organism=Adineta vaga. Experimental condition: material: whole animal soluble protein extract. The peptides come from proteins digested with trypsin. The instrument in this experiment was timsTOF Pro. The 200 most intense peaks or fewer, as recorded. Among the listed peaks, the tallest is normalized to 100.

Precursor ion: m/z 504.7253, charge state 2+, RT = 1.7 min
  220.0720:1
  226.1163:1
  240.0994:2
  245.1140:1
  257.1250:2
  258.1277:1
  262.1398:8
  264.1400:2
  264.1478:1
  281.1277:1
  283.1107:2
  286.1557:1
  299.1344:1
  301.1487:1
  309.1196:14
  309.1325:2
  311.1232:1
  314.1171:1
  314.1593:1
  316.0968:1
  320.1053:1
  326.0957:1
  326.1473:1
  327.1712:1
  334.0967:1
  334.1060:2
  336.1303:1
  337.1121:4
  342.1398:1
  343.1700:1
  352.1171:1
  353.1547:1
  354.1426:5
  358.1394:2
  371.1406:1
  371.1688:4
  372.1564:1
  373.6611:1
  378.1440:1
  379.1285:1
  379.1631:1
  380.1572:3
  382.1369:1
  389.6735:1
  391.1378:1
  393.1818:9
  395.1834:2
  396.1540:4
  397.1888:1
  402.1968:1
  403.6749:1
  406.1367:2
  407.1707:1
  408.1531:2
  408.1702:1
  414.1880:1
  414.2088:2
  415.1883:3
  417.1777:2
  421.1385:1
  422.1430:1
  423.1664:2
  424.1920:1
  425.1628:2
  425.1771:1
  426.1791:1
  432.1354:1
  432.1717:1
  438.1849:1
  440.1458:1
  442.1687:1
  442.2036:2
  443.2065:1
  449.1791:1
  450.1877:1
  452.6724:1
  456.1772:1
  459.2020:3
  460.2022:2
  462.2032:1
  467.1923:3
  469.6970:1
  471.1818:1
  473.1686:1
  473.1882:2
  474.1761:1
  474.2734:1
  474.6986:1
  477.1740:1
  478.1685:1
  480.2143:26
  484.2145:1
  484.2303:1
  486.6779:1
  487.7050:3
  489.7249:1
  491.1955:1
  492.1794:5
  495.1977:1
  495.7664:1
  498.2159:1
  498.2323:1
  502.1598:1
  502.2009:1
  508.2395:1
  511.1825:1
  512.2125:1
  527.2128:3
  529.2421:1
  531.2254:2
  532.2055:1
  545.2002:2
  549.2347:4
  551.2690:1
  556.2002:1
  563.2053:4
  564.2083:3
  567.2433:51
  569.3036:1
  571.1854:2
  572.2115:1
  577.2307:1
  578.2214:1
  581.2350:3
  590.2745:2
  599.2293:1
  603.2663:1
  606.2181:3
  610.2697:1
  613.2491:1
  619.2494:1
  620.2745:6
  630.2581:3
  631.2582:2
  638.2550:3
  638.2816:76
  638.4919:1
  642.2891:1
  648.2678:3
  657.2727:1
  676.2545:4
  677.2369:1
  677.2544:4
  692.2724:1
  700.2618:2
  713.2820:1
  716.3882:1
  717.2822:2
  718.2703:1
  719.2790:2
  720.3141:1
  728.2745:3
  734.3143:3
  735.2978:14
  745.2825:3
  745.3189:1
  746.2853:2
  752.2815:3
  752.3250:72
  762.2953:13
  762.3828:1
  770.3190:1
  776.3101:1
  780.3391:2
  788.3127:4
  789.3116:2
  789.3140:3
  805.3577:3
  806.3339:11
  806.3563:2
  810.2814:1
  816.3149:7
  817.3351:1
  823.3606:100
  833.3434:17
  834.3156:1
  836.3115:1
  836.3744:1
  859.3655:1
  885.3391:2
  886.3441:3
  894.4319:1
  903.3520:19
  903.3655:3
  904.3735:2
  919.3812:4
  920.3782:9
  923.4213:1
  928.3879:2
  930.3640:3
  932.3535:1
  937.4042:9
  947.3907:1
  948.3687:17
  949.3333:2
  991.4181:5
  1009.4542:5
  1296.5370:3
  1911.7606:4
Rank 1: ANANASAM[Oxidation]DK (0.99)
Chemical formula: C38H65N13O17S | Theoretical neutral mass: 1007.4342 Da | Mass error: +1.8 ppm | Explained intensity: 55% | Neutral mass: 1007.436 Da | Stretches of unproven order: A7-M8, D9-K10
Labelled peaks:
- 240.0994: b3-NH3+
- 245.1140: y2-NH3+
- 257.1250: b3+
- 262.1398: y2+
- 334.1060: int. AM[Oxidation]D
- 343.1700: a4+
- 353.1547: b4-H2O+
- 354.1426: b4-NH3+
- 371.1688: b4+
- 403.6749: y8-NH3++
- 414.2088: a5+
- 421.1385: int. SAM[Oxidation]D
- 422.1430: int. SAM[Oxidation]D M+1
- 424.1920: b5-H2O+
- 425.1771: b5-NH3+
- 442.2036: b5+
- 462.2032: y4-H2O+
- 480.2143: y4+
- 512.2125: b6-NH3+
- 529.2421: b6+
- 549.2347: y5-H2O+
- 567.2433: y5+
- 620.2745: y6-H2O+
- 638.2816: y6+
- 734.3143: y7-H2O+
- 735.2978: y7-NH3+
- 752.3250: y7+
- 805.3577: y8-H2O+
- 806.3339: y8-NH3+
- 806.3563: y8-H2O+ M+1
- 823.3606: y8+
- 920.3782: y9-NH3+
- 937.4042: y9+